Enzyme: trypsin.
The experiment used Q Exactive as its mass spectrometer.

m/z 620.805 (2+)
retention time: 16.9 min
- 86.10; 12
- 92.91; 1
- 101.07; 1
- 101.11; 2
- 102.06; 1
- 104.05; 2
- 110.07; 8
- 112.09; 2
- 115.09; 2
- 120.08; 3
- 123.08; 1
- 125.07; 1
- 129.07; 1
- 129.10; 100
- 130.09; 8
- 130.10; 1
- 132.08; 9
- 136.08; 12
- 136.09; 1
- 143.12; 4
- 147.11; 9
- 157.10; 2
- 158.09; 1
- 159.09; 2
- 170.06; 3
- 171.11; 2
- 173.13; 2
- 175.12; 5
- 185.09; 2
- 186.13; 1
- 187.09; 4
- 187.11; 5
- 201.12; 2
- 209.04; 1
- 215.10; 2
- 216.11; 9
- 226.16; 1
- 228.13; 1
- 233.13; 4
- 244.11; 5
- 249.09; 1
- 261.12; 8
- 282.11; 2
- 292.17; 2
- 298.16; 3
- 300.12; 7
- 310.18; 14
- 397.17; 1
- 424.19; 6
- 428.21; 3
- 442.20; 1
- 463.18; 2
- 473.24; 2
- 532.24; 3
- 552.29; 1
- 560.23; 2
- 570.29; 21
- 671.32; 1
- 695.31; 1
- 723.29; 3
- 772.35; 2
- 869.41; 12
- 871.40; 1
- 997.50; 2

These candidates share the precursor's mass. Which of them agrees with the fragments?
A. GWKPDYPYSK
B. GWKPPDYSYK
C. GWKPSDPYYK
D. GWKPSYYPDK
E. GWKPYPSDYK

Answer: C
The b and y ion matches total 5 for A, 6 for B, 9 for C, 5 for D and 6 for E.

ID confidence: 0.99
Explained peaks:
- 129.10: y(1)-H2O
- 570.29: y(4)
- 310.18: y(2)
- 869.41: y(7)
- 136.08: immonium Y
- 147.11: y(1)
- 216.11: a(2)
- 130.09: y(1)-NH3
- 300.12: int(PSD)
- 424.19: int(PYY)
- 244.11: b(2)
- 428.21: int(KPSD)
- 101.11: immonium K
- 473.24: y(3)
- 292.17: y(2)-H2O
- 560.23: int(PSDPY)
- 997.50: y(8)
- 463.18: int(SDPY)
- 282.11: int(PSD-H2O)
- 772.35: y(6)
- 159.09: immonium W
- 671.32: b(6)
- 397.17: int(PSDP)